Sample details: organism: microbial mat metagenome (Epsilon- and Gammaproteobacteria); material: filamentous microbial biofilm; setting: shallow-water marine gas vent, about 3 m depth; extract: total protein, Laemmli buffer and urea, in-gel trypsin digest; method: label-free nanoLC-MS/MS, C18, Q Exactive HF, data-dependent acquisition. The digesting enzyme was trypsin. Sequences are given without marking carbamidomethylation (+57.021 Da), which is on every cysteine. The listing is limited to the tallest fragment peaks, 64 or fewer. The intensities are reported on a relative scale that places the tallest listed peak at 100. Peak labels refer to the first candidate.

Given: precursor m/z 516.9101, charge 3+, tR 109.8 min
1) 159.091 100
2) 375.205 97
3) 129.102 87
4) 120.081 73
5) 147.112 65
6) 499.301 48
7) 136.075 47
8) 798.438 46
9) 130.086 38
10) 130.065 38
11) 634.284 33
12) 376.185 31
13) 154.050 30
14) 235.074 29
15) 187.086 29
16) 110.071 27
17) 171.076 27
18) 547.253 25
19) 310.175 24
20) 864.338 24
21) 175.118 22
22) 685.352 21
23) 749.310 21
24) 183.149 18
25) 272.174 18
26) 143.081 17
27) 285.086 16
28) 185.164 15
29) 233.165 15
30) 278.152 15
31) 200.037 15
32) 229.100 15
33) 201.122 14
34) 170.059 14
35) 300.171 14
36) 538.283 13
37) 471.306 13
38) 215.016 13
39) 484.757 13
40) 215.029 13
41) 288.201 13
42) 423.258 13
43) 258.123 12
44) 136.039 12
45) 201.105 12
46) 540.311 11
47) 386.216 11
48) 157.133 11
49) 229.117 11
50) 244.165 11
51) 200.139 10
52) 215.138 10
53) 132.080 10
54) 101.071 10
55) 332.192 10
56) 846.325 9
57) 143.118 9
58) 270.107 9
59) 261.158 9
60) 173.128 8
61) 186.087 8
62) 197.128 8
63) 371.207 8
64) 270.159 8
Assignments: y1 147.112, y2 278.152, y3 375.205, y5 547.253, y6 634.284, y7 749.310, y8 864.338, b2 200.139, b3 386.216, b4 499.301, y1-H2O 129.102, y1-NH3 130.086, y8-H2O 846.325, a4 471.306, int. GDP 270.107, int. AWI 371.207, immonium W 159.091
Candidate peptides:
  KAWIWDDSGDPMK	0.99
Backbone bonds with an ion: 10 of 12
Precursor neutral mass: 1547.708 Da
Residues whose order the peaks leave open: K1-A2, G9-D10